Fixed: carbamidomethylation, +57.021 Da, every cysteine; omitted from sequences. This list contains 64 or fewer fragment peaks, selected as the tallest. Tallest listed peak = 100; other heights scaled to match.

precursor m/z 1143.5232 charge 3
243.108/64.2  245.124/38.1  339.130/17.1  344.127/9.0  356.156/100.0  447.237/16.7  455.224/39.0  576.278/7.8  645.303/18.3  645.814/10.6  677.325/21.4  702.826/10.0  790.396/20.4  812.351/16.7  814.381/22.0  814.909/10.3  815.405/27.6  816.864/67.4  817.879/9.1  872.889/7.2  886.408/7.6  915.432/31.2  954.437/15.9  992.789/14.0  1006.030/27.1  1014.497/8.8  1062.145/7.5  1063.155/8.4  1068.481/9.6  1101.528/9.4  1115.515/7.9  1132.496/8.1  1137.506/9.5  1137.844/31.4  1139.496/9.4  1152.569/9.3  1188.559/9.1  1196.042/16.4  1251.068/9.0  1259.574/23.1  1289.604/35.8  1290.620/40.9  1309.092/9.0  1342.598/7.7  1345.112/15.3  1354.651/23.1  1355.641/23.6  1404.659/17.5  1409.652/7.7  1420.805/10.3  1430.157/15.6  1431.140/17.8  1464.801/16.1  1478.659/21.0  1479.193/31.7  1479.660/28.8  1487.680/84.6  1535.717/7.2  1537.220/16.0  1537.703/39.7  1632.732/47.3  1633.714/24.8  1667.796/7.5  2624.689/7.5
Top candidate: (carb)-ANQVNGNAVQLKEEEEPMDTSSVTHTEHYK, probability 98%
Mods: carbamylation on the N-terminus
Mass error: -3.2 ppm
Organism: Homo sapiens
Residues the ladder does not order: A1-N5, G6-A8, Q10-L11, K12-E15, P17-M18, H28-K30
Annotation:
m/z 447.237: y(3)
m/z 576.278: y(4)
m/z 677.325: y(5)
m/z 814.381: y(6)
m/z 915.432: y(7)
m/z 1014.497: y(8)
m/z 1101.528: y(9)
m/z 1188.559: y(10)
m/z 1289.604: y(11)
m/z 645.303: y(11)^2
m/z 1404.659: y(12)
m/z 702.826: y(12)^2
m/z 1632.732: y(14)
m/z 816.864: y(14)^2
m/z 1259.574: y(21)^2
m/z 1309.092: y(22)^2
m/z 1430.157: y(25)^2
m/z 812.351: b(8)
m/z 1152.569: b(11)
m/z 1667.796: b(15)
m/z 872.889: y(15)-NH3^2
m/z 1251.068: y(21)-NH3^2
m/z 1478.659: y(26)-NH3^2
m/z 1137.506: prec-H2O^3
m/z 1137.844: prec-NH3^3
m/z 243.108: int(GNA)
m/z 344.127: int(PMD)

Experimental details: Species of origin: Homo sapiens. Conditions of this sample: method: label-free. Digestion of the proteins employed trypsin. Fragmentation type: HCD.